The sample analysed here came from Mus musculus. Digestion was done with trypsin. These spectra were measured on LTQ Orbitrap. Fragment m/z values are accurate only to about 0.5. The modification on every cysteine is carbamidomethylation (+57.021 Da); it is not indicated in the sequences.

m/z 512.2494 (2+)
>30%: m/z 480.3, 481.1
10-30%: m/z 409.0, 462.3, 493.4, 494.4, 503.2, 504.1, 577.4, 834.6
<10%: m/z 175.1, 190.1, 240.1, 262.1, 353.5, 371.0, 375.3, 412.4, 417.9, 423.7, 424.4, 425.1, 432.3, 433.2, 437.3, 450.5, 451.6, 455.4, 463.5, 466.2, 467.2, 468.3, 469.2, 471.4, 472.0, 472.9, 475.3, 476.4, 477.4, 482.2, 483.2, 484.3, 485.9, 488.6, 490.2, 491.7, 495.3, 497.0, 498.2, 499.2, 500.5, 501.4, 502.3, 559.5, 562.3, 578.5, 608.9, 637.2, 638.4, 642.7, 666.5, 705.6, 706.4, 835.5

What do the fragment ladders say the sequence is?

The neutral mass of the precursor (m/z 512.2494, 2+) is 1022.484 Da.

y series, C-terminal residue first, counted from water plus a proton (19.018):
y1 175.1: +156.1 = R
y3 375.3: +200.2 = a gap, perhaps A + E, or L/I + S, or T + V
y4 462.3: +87.0 = S
y5 577.4: +115.1 = D
y6 705.6: +128.2 = K/Q
y7 834.6: +129.0 = E
Between the last y ion and the whole peptide (MH+): 188.9 = unidentified residues

b fragments, read from the N-terminus, starting with one proton (1.007):
b 190.1: +189.1 = unidentified residues
b 562.3: +372.2 = perhaps W + W

The steps fix {189.1}E(K/Q)DS{200.2}R, where a mass stands for residues that they leave open.

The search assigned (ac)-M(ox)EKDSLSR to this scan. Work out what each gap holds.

189.1: (ac)-M(ox), 189.046 by calculation
200.2: LS, 200.116 by calculation
The whole peptide comes to 1022.470 Da, against 1022.484 measured.

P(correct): 0.99
Explained peaks: 175.1 = y1; 190.1 = b1; 375.3 = y3; 409.0 = y7-H2O++; 462.3 = y4; 503.2 = parent-H2O++; 559.5 = y5-H2O; 562.3 = b4; 577.4 = y5; 578.5 = y5 isotope; 705.6 = y6; 706.4 = y6 isotope; 834.6 = y7; 835.5 = y7 isotope